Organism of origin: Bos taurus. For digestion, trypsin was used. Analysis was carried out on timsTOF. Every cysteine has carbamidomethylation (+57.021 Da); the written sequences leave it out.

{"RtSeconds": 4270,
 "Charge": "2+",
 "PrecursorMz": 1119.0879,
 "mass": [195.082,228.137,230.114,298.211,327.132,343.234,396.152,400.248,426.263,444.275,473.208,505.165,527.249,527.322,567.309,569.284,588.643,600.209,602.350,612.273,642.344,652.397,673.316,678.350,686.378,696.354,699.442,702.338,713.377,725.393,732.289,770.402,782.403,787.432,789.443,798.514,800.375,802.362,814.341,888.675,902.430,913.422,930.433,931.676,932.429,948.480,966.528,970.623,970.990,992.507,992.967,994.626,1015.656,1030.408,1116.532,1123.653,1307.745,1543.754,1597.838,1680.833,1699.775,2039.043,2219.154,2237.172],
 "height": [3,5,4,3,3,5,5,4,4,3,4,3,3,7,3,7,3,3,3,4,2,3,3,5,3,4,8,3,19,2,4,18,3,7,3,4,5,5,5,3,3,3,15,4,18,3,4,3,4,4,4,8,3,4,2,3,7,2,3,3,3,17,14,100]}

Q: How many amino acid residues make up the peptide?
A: Its length is 22 residues.

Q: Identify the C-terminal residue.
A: Lysine [K].

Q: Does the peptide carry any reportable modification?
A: No modification to report.

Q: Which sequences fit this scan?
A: VVVQTDAGCPSEPVVAALTPVK (99%)

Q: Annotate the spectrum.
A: y3 +PVK (343.23), y4 +T (444.28), y7 +AAL (699.44), y8 +V (798.51), y10 +PV (994.63), y11 +E (1123.65), y13 +PS (1307.75), y20 (2039.04), b3 +VVV (298.21), b4 +Q (426.26), b5 +T (527.32), b6 +D (642.34), b7 +A (713.38), b8 +G (770.40), b9 +C (930.43), b17 (1680.83), y14-H2O^2 (725.39), b7-NH3 (696.35), b9-NH3 (913.42), prec (2237.17)

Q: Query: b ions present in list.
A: b3, b4, b5, b6, b7, b8, b9 and b17.